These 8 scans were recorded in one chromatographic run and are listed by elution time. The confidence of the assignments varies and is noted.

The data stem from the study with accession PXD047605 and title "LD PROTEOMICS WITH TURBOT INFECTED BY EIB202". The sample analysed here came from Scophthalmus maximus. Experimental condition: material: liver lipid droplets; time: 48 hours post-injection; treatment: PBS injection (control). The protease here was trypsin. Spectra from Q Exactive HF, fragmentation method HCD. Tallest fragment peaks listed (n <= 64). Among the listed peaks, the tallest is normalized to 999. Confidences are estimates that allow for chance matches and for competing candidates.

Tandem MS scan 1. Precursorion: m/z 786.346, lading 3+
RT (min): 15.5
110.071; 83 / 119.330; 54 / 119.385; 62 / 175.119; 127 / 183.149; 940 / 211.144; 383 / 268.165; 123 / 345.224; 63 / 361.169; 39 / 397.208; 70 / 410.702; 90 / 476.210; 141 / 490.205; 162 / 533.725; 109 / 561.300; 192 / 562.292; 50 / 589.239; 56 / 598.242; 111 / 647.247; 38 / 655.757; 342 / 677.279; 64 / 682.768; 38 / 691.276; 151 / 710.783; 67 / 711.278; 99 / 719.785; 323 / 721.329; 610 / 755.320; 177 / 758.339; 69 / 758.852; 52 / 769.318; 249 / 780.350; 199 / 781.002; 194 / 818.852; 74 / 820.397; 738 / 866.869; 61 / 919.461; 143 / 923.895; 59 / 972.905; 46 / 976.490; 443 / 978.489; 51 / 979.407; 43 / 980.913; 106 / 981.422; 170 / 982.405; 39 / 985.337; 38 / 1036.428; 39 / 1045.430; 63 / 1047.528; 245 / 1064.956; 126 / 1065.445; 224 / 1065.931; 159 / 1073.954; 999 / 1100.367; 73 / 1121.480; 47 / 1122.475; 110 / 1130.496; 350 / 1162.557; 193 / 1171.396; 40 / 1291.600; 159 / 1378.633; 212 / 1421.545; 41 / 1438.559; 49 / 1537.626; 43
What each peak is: 175.12 y1+ +R; 345.22 y3+ +AV; 561.30 y5+ +SE; 721.33 y6+ +C(cam); 361.17 y6++; 820.40 y7+ +V; 410.70 y7++; 919.46 y8+ +V; 976.49 y9+ +G; 1047.53 y10+ +A; 1162.56 y11+ +D; 1291.60 y12+ +E; 1378.63 y13+ +S; 758.34 y14++ +H; 866.87 y16++ +C(cam)G; 923.90 y17++ +N; 980.91 y18++ +N; 1045.43 y19++ +E; 1073.95 y20++ +G; 1130.50 y21++ +L; 211.14 b2+ +PL; 268.17 b3+ +G; 397.21 b4+ +E; 979.41 b9+; 490.21 b9++; 533.73 b10++ +S; 598.24 b11++ +E; 655.76 b12++ +D; 691.28 b13++ +A; 1438.56 b14+ +G; 719.79 b14++; 1537.63 b15+ +V; 769.32 b15++; 818.85 b16++ +V; 1036.43 y19-H2O++; 1064.96 y20-H2O++; 1065.45 y20-NH3++; 1121.48 y21-H2O++; 589.24 b11-H2O++; 647.25 b12-NH3++; 682.77 b13-NH3++; 1421.55 b14-NH3+; 710.78 b14-H2O++; 711.28 b14-NH3++; 183.15 a2+; 780.35 p-H2O+++; 110.07 immonium H; 981.42 y18++ 13C
Proposed peptide: PLGENNC(cam)GHSEDAGVVC(cam)SEAVR 0.99
Calculated monoisotopic mass: 2356.0172 Da | Cleavages seen: 18 of 21 | Measured neutral mass: 2356.016 Da

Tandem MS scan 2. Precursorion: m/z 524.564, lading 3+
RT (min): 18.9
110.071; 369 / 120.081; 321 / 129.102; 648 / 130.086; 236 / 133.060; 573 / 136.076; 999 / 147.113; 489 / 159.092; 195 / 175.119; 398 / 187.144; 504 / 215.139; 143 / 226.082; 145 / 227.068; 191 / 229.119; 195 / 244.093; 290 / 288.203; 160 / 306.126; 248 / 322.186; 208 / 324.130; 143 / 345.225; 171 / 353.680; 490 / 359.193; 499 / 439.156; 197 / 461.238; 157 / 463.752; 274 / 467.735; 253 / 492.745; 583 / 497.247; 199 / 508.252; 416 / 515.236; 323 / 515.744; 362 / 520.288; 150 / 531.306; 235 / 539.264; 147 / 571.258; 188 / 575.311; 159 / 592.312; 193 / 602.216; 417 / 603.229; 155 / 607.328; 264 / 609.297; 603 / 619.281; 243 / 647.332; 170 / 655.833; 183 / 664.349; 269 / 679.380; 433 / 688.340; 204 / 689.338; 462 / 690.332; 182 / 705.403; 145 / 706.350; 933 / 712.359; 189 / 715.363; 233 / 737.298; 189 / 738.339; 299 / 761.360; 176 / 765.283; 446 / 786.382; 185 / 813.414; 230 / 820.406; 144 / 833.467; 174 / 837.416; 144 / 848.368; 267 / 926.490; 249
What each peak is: 175.12 y1+ +R; 322.19 y2+ +F; 508.25 y4+ +GE; 609.30 y5+ +T; 706.35 y6+ +P; 353.68 y6++; 324.13 b2+ +EH(cam); 439.16 b3+ +D; 602.22 b4+ +Y; 765.28 b5+ +Y; 688.34 y6-H2O+; 110.07 immonium H; 120.08 immonium F; 136.08 immonium Y
Proposed peptide: EH(cam)DYYTPTGEFR 0.35 or (cam)-EHDYYTPTGEFR 0.30 or E(cam)HDYYTPTGEFR 0.05
Measured neutral mass: 1570.670 Da

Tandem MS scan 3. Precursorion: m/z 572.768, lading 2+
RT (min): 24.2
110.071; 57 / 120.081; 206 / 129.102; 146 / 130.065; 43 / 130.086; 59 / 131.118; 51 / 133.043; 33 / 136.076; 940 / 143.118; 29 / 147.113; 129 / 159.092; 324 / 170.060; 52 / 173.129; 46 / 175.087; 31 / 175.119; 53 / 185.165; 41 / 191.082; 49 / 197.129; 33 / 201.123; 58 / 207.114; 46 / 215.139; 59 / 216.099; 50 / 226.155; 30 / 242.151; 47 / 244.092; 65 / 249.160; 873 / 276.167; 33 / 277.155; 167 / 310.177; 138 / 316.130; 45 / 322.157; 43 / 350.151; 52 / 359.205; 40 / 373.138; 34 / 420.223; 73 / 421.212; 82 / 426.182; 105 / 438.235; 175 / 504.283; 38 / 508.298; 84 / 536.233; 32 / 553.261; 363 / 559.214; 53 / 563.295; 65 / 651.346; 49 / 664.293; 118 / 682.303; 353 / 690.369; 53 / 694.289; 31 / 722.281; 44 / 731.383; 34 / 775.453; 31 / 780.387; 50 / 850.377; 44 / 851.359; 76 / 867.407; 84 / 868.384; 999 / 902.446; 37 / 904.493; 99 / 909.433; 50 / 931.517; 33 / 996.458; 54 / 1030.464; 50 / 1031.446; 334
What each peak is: 147.11 y1+ +K; 310.18 y2+ +Y; 438.24 y3+ +Q; 553.26 y4+ +N(deam); 682.30 y5+ +E; 868.38 y6+ +W; 1031.45 y7+ +Y; 277.16 b2+ +IY; 129.10 y1-H2O+; 130.09 y1-NH3+; 420.22 y3-H2O+; 421.21 y3-NH3+; 536.23 y4-NH3+; 664.29 y5-H2O+; 850.38 y6-H2O+; 851.36 y6-NH3+; 426.18 y6-NH3++; 249.16 a2+; 216.10 N(deam)Q-CO internal; 244.09 N(deam)Q internal; 316.13 WE internal; 322.16 YW-CO internal; 350.15 YW internal; 373.14 EN(deam)Q internal; 559.21 WEN(deam)Q internal; 136.08 immonium Y; 159.09 immonium W
Proposed peptide: IYWEN(deam)QYK 0.99
Calculated monoisotopic mass: 1143.5237 Da | Cleavages seen: 7 of 7 | Measured neutral mass: 1143.521 Da

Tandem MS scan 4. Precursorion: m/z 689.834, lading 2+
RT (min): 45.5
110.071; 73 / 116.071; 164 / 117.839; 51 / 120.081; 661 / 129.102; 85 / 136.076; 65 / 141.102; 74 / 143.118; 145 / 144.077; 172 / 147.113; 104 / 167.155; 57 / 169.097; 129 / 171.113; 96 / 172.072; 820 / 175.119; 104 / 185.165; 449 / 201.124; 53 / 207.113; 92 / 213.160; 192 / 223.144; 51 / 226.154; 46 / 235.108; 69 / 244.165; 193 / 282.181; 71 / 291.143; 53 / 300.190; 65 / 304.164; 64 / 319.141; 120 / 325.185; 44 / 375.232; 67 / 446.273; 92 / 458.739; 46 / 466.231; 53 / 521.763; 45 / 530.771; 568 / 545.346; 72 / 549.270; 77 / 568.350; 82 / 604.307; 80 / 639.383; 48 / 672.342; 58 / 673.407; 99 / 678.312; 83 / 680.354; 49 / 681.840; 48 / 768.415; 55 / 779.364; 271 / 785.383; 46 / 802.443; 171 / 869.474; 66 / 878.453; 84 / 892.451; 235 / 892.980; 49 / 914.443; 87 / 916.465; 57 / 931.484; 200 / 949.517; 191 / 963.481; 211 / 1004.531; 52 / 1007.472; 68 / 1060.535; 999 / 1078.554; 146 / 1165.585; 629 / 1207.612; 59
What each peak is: 147.11 y1+ +K; 549.27 y4+ +C(cam)LE; 678.31 y5+ +E; 779.36 y6+ +T; 892.45 y7+ +L; 963.48 y8+ +A; 1060.54 y9+ +P; 530.77 y9++; 1207.61 y10+ +F; 604.31 y10++; 172.07 b2+ +(cam)-GG; 319.14 b3+ +F; 129.10 y1-H2O+; 521.76 y9-H2O++; 144.08 a2+; 291.14 a3+; 141.10 PA-CO internal; 169.10 PA internal; 282.18 PAL internal; 120.08 immonium F
Proposed peptide: (cam)-GGFPALTEC(cam)LEK 0.60
Measured neutral mass: 1377.653 Da

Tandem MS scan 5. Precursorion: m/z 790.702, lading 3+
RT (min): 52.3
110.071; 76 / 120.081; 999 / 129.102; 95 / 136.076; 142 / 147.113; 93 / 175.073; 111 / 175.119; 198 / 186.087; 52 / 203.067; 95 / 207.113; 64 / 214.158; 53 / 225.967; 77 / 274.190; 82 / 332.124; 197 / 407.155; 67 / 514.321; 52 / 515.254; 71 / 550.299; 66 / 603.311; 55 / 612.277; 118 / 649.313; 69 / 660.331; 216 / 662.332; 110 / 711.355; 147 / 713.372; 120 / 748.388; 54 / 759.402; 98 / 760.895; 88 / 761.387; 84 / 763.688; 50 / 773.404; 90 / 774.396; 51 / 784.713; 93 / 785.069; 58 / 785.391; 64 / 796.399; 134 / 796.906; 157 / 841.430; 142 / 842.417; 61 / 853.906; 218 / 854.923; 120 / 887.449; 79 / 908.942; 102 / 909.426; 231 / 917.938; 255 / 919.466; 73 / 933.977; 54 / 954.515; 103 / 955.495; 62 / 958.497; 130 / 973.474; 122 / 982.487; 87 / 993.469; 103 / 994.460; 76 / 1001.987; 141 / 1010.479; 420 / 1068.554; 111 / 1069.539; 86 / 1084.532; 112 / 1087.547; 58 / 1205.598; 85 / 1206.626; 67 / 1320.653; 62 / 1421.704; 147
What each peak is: 175.12 y1+ +R; 550.30 y4+ +FLD; 713.37 y5+ +Y; 841.43 y6+ +Q; 954.52 y7+ +I; 1068.55 y8+ +N; 1205.60 y9+ +H; 603.31 y9++; 1320.65 y10+ +D; 1421.70 y11+ +T; 711.36 y11++; 796.40 y13++ +AV; 853.91 y14++ +D; 917.94 y15++ +Q; 1010.48 y17++ +GQ; 203.07 b2+ +DS; 407.16 b4+ +FG; 908.94 y15-H2O++; 909.43 y15-NH3++; 973.47 y16-NH3++; 332.12 b3-H2O+; 175.07 a2+; 186.09 GQ internal; 110.07 immonium H; 120.08 immonium F; 136.08 immonium Y; 796.91 y13++ 13C
Proposed peptide: DSFGQQDAVTDHNIQYFLDR via the M+1 peak 0.99
Calculated monoisotopic mass: 2368.0720 Da | Cleavages seen: 15 of 19 | Measured neutral mass: 2369.084 Da (M+1 peak)

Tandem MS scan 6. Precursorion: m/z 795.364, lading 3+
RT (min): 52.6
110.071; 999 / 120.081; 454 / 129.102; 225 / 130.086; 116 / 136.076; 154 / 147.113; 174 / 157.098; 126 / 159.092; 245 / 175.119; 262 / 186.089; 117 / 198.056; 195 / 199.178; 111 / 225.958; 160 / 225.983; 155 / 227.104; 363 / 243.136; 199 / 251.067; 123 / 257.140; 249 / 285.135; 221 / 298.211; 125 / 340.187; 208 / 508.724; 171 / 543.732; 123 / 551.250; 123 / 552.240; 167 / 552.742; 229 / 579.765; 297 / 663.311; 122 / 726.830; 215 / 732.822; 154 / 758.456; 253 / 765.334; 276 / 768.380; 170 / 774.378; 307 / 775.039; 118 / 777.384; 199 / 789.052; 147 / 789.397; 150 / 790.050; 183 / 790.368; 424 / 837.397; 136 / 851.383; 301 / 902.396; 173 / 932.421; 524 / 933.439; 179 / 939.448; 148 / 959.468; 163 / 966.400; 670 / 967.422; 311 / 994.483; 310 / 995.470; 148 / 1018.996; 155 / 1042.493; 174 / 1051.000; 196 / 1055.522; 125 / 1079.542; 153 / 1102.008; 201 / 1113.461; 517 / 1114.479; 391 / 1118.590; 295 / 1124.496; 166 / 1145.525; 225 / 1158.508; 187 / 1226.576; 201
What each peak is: 147.11 y1+ +K; 663.31 y5+; 851.38 y7+ +GM; 966.40 y8+ +N(deam); 1113.46 y9+ +F; 1226.58 y10+ +I; 726.83 y12++ +PE; 932.42 b8+; 1158.51 b10+ +PE; 579.77 b10++; 129.10 y1-H2O+; 130.09 y1-NH3+; 243.14 y4-H2O++; 774.38 y13-H2O++; 340.19 EPL internal; 120.08 immonium F
Proposed peptide: MM(ox)GEKEPLPEIFN(deam)GMC(cam)NLEK 0.55 or M(ox)MGEKEPLPEIFN(deam)GMC(cam)NLEK 0.20 or MMGEKEP(ox)LPEIFN(deam)GMC(cam)NLEK 0.05
Measured neutral mass: 2383.070 Da

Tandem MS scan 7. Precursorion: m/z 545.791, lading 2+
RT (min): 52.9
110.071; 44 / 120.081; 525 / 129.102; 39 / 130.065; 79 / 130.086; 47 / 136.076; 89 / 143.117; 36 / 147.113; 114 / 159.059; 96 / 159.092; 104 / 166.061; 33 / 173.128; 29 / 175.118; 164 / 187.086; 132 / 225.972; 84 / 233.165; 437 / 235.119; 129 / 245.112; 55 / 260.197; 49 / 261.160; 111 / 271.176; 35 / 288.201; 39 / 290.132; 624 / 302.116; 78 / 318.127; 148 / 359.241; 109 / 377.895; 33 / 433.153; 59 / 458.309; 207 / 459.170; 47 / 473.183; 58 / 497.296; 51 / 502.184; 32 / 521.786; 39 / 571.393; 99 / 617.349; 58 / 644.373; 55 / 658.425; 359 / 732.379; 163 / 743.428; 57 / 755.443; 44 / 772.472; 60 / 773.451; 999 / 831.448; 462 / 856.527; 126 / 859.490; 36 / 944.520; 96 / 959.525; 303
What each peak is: 175.12 y1+ +R; 288.20 y2+ +L; 359.24 y3+ +A; 458.31 y4+ +V; 571.39 y5+ +I; 658.43 y6+ +S; 773.45 y7+ +N(deam); 959.53 y8+ +W; 318.13 b2+ +MW; 433.15 b3+ +N(deam); 271.18 y2-NH3+; 755.44 y7-H2O+; 290.13 a2+; 302.12 WN(deam) internal; 159.09 immonium W
Proposed peptide: MWN(deam)SIVALR 0.99
Calculated monoisotopic mass: 1089.5641 Da | Cleavages seen: 8 of 8 | Measured neutral mass: 1089.567 Da

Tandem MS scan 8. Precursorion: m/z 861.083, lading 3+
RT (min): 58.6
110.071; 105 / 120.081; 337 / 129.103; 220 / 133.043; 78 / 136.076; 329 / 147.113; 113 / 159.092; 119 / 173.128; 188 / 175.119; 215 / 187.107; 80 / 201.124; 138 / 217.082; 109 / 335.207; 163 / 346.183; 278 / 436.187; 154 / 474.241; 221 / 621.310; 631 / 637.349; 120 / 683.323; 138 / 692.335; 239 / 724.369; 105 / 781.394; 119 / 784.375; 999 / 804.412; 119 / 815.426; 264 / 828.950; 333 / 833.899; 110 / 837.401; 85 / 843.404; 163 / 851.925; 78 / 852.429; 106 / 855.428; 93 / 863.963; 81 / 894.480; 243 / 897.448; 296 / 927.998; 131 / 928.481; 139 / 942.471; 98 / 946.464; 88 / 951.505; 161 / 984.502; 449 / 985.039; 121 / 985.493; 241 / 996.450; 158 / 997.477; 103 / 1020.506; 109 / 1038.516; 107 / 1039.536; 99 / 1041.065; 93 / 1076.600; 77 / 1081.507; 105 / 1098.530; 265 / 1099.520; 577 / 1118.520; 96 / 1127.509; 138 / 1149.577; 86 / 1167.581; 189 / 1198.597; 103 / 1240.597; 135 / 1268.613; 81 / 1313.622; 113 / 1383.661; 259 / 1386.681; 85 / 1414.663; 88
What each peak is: 175.12 y1+ +R; 346.18 y3+ +GN; 474.24 y4+ +Q; 621.31 y5+ +F; 784.38 y6+ +Y; 897.45 y7+ +L; 984.50 y8+ +S; 1099.52 y9+ +N(deam); 1198.60 y10+ +V; 1313.62 y11+ +D; 1414.66 y12+ +T; 201.12 b2+ +VT; 637.35 b5+ +WHL; 724.37 b6+ +S; 781.39 b7+ +G; 894.48 b8+ +L; 951.51 b9+ +G; 1167.58 b11+ +SE; 1268.61 b12+ +T; 1383.66 b13+ +D; 692.34 b13++; 1118.52 b20++; 1081.51 y9-H2O+; 1020.51 b10-H2O+; 1149.58 b11-H2O+; 683.32 b13-H2O++; 833.90 b16-H2O++; 173.13 a2+; 217.08 SE internal; 110.07 immonium H; 120.08 immonium F; 136.08 immonium Y; 159.09 immonium W
Proposed peptide: VTWHLSGLGSETDVN(deam)SLYFQGNR 0.98
Calculated monoisotopic mass: 2580.2245 Da | Cleavages seen: 17 of 22 | Measured neutral mass: 2580.227 Da